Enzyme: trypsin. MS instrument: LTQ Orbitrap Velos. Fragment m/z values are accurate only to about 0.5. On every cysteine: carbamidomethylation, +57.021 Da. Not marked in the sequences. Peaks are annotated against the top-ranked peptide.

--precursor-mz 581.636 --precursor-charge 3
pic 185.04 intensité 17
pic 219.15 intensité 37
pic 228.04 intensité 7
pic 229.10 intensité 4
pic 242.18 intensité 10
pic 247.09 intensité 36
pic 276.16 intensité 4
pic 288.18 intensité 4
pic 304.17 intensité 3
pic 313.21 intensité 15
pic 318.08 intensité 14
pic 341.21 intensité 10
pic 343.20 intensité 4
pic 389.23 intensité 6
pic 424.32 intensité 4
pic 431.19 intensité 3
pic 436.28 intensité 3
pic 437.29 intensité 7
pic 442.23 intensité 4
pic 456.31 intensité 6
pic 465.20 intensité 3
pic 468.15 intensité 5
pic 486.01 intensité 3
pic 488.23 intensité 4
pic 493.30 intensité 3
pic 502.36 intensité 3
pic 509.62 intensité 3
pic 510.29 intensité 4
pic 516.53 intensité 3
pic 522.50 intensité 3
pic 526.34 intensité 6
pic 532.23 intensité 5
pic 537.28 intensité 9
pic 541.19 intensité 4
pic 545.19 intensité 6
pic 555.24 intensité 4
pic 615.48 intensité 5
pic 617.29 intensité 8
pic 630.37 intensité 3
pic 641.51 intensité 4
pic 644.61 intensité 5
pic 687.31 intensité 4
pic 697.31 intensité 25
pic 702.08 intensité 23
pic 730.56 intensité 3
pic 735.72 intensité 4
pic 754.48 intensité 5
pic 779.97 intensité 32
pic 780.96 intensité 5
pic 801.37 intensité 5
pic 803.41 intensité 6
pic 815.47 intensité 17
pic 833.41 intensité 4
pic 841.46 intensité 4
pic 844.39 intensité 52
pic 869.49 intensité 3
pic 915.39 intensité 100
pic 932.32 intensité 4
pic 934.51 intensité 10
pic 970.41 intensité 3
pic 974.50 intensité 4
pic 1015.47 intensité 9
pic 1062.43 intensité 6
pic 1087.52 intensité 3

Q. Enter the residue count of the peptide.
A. It has 16 residues.

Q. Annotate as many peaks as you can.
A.
288.18: y2
389.23: y3
526.34: y4
754.48: y6
841.46: y7
1087.52: y9
702.08: y12 2+
779.97: y14 2+
815.47: y15 2+
185.04: b2
242.18: b3
341.21: b4
456.31: b5
555.24: b6
537.28: b6-H2O
313.21: a4

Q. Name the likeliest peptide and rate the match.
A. IAGVDVTDMSDLHTIR
Assignment confidence: 0.99

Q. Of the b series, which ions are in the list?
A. b2, b3, b4, b5 and b6.

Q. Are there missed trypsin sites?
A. Count: 0.